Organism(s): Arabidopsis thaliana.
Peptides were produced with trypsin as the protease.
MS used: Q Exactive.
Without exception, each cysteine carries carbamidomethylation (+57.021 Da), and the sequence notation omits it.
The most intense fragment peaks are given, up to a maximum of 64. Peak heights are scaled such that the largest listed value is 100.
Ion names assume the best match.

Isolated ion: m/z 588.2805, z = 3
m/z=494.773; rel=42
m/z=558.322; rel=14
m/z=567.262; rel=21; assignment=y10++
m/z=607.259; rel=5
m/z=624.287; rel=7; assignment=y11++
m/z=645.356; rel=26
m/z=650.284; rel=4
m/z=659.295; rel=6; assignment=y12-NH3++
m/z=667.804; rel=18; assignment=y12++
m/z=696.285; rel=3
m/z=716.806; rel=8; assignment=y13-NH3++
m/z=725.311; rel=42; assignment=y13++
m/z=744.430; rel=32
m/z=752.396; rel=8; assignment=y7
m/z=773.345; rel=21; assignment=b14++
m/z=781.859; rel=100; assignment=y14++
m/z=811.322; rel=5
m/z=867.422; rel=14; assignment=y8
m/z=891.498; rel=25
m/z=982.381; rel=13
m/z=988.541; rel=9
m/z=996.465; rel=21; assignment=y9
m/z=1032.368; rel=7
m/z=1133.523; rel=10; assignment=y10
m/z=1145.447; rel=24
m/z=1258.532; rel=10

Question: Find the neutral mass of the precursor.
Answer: 1761.820 Da = 3 × (m/z − 1.00728).

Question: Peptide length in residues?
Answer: The peptide has 16 residues.

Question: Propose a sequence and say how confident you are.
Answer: SLLDSNHEDGNYISAK
Posterior probability: 99%

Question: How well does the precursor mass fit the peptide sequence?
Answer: Error +1.5 ppm vs. calculated m/z 588.2796.

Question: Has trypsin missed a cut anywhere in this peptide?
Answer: The peptide contains none.